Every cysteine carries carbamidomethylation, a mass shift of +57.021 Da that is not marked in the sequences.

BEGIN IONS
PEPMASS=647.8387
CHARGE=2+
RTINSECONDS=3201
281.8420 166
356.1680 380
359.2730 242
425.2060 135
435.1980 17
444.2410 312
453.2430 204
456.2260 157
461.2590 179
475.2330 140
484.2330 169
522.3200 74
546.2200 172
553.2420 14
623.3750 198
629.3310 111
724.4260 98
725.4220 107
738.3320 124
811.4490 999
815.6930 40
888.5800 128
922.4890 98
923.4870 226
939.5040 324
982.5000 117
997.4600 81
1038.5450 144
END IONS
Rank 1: [Gln->pyro-Glu]-QMLQSTTYIVK (confidence 99%)
Modifications: cyclisation to pyroglutamate on the N-terminus
Calculated mass: 1293.6639 Da
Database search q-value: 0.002
Neutral mass: 1293.663 Da
Stretches of unproven order: Q1-L3, Y8-K11
Ion assignments: b3 (356.17), y8-H2O++ (461.26), y4 (522.32), b5-H2O (553.24), y5 (623.38), y6 (724.43), y7 (811.45), y8-NH3 (922.49), y8 (939.50)

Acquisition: Species: Arabidopsis thaliana. Conditions of this sample: material: flower buds; treatment: pull-down with RFP-Trap; extract: formaldehyde cross-linked RFP-Trap immunoprecipitate. The peptides come from proteins digested with trypsin. Acquisition was done on timsTOF Pro 2.